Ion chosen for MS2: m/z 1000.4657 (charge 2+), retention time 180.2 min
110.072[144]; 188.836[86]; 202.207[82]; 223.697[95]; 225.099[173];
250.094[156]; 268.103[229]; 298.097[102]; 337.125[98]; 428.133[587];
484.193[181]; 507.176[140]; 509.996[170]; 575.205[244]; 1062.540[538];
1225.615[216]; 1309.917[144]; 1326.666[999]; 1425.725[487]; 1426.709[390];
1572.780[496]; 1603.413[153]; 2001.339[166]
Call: [Carbamyl]-SHC[Carbamidomethyl]FVTYSTVEEAVATR (prob. 90%)
PTMs: carbamylation on the N-terminus and carbamidomethylation on C3; Share of listed intensity explained: 69%; Backbone bonds with an ion: 6 of 16; Order taken from the database: S1-H2, S8-R17
Interpreted peaks: y10 1062.540, y11 1225.615, y12 1326.666, y13 1425.725, y14 1572.780, b2 268.103, b3 428.133, b4 575.205, b2-H2O 250.094, int(HC[Carbamidomethyl]) 298.097, imm. H 110.072

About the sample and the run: The biological source of the sample is Homo sapiens. The sample: strain: HEK293T; material: cells; method: Q Exactive, data-dependent MS/MS. Proteins were subjected to digestion with trypsin. Fragmentation mode: HCD.